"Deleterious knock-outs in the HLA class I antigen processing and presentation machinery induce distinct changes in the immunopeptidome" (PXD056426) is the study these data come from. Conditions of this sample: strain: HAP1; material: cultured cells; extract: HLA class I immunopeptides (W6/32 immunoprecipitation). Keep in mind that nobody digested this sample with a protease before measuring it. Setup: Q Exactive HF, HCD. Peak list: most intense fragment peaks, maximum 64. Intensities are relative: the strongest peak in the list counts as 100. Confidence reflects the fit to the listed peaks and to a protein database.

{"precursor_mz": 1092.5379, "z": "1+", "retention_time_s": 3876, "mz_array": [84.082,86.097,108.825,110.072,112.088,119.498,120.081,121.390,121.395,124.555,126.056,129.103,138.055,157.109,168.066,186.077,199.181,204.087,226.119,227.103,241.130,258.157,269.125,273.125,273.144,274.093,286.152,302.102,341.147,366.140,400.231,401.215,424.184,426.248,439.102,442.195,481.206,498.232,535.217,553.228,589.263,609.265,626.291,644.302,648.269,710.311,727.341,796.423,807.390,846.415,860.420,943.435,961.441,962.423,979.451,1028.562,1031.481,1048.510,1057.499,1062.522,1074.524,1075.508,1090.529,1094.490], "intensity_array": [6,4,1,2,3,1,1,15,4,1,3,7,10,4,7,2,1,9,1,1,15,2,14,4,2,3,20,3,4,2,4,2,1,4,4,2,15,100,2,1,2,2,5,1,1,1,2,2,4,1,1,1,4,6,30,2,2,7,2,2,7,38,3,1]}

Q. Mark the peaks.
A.
807.39 → y7
286.15 → b2
498.23 → b4
626.29 → b5
727.34 → b6
961.44 → b8
481.21 → b4-NH3
609.27 → b5-NH3
710.31 → b6-NH3
943.44 → b8-H2O
258.16 → a2
1074.52 → parent-H2O
1075.51 → parent-NH3
227.10 → EP internal
341.15 → PDQ internal
442.20 → PDQT internal
589.26 → PDQTF internal
86.10 → immonium L/I
112.09 → immonium R-NH3
120.08 → immonium F

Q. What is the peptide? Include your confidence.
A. REPDQTFSL (almost certain)